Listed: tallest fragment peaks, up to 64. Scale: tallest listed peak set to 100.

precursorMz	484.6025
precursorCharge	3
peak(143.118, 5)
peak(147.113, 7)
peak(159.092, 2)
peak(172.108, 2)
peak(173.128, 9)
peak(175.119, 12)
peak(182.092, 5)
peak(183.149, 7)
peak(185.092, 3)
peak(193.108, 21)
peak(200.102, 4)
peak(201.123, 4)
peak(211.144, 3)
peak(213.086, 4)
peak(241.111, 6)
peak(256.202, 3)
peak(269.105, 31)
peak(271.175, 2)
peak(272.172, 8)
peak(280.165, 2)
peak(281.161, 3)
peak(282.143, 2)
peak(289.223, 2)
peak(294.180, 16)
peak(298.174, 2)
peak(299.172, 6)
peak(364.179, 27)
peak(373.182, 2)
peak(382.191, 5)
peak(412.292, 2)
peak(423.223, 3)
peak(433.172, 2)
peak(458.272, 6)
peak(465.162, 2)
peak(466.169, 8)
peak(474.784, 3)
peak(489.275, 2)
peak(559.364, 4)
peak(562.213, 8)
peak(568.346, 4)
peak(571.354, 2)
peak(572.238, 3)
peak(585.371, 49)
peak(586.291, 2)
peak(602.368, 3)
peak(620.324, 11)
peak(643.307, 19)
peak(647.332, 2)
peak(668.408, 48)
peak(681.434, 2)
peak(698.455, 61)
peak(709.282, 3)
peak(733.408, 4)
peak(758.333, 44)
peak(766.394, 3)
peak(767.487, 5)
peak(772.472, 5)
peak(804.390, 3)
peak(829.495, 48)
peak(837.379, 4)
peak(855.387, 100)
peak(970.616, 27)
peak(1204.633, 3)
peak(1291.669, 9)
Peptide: KAVLFC(cam)LSEDK(me)K
Estimated probability: 0.35
Peaks accounted for:
y1 147.113
b5-H2O++ 271.175
y2 289.223
b4 412.292
b5 559.364
y5 620.324
y6 733.408

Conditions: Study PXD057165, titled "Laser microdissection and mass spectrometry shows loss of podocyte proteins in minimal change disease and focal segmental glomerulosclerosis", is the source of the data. The sample comes from Homo sapiens. Sample details: material: kidney glomeruli (laser-microdissected, FFPE biopsy); clinical group: membranous nephropathy. Protease used: trypsin. Mass spectrometer: Q Exactive.